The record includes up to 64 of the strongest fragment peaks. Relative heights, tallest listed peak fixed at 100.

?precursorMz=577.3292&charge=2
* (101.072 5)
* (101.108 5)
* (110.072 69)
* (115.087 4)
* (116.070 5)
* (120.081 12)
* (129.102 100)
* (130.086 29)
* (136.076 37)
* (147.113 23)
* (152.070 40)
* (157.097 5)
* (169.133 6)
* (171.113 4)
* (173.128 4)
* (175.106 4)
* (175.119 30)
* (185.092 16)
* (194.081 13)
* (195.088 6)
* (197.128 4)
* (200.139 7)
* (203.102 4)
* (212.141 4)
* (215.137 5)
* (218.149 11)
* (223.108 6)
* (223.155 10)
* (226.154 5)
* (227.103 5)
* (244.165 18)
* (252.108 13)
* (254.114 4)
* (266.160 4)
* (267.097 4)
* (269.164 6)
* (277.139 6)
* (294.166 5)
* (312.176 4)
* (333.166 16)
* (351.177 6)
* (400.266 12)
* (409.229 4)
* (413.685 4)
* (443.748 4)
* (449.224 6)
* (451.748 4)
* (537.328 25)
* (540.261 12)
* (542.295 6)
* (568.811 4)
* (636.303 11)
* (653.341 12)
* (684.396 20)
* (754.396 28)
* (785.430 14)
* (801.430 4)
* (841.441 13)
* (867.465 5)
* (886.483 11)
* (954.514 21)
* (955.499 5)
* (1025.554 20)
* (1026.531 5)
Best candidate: KASLTLNNHR [90%]
Modified residues: none | Molecular formula: C48H84N18O15 | Theoretical neutral mass: 1152.6364 Da | Explained intensity: 28% | Cleavages seen: 8 of 9 | Source protein: Protein transport protein sec31 (sec31, Q873A1) | Organism: Neurospora crassa
Peak labels:
110.072,immonium H
175.119,y1
754.396,y6
954.514,y8
1025.554,y9
653.341,y5
540.261,y4
200.139,b2
269.164,b3-H2O
294.166,y2-H2O
101.108,a1
867.465,y7
312.176,y2
568.811,prec-NH3^2+

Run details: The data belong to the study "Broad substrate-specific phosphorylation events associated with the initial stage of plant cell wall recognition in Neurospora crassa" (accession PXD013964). Origin (species): Neurospora crassa. Sample details: strain: FGSC 2489; genotype: wild type; medium: Vogel's salts, pre-grown on 2% sucrose; treatment: glucomannodextrins; dose: 2 mM; time: 2 minute. Digestion protease: trypsin. Acquisition instrument: Q Exactive.